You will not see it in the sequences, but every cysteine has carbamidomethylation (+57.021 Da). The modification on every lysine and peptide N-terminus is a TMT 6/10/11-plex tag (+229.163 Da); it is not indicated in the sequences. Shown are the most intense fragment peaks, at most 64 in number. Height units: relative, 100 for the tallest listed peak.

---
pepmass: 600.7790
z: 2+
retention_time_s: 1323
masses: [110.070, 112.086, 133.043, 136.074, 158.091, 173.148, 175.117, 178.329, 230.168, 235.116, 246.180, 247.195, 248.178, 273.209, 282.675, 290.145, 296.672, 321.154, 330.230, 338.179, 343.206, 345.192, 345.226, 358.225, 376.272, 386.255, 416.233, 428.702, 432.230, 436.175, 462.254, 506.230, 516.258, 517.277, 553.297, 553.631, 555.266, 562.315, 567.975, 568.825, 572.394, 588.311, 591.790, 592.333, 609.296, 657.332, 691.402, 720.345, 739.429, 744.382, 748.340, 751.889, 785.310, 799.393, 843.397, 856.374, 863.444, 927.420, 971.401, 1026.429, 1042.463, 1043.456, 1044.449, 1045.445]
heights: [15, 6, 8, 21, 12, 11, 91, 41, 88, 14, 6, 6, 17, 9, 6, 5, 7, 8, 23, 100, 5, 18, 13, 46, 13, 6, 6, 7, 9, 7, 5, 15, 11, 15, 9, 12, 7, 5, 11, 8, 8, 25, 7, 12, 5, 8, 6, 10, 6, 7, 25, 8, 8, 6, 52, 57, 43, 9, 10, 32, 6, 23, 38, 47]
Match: DATACYDR - firm
Error: -0.8 ppm
From protein: Serine/threonine-protein kinase ATR (ATR, Q13535)
Protein's organism: Homo sapiens
Explained peaks:
- y(1) +R, 175.117
- y(2) +D, 290.145
- y(6), 785.310
- b(1) +D, 345.192
- b(2) +A, 416.233
- b(3) +T, 517.277
- b(4) +A, 588.311
- b(5) +C, 748.340
- b(7) +YD, 1026.429
- y(1)-NH3, 158.091
- y(3)-NH3, 436.175
- a(5), 720.345
- imm R-NH3, 112.086
- imm C(cam), 133.043
- imm Y, 136.074
- cleaved tag, 230.168
Likely interfering peptide: QPHVGDYR, charge 2, m/z 600.82; its peaks: y(2) 338.179, b(3) 592.333, y(5) 609.296, b(4) 691.402, y(7) 843.397, b(6) 863.444

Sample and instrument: The sample was obtained from Homo sapiens. Conditions of this sample: material: cultured cells. Digestion protease: trypsin. Instrument: Orbitrap Fusion Lumos (fragmentation by HCD).